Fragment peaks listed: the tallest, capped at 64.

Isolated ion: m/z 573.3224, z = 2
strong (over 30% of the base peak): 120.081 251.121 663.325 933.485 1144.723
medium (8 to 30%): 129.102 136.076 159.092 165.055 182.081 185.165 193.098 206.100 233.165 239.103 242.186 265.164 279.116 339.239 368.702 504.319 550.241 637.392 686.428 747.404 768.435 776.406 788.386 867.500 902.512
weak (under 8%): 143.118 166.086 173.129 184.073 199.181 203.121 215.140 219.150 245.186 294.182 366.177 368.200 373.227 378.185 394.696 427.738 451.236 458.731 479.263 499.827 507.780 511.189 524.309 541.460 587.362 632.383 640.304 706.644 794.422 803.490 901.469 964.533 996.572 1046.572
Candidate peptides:
  VLWDQPLKF, near certain, 99%
Chemical formula: C57H84N12O13 | Theoretical neutral mass: 1144.6281 Da | Precursor mass error: +1.9 ppm | Share of listed intensity explained: 24% | Cleavages seen: 7 of 8 | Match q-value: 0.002 | Organism: Homo sapiens | Measured neutral mass: 1144.630 Da | Stretches of unproven order: P6-L7
Annotation: 120.081: immonium F; 159.092: immonium W; 166.086: y1; 185.165: a2; 294.182: y2; 339.239: int PLK; 458.731: y7-NH3 2+; 504.319: y4; 632.383: y5; 747.404: y6; 933.485: y7; 1046.572: y8

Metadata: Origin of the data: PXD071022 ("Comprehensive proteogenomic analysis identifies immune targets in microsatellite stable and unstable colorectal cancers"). Organism of origin: Homo sapiens. Digestion: none; peptides measured without protease treatment. What were the spectra measured on? Orbitrap Ascend.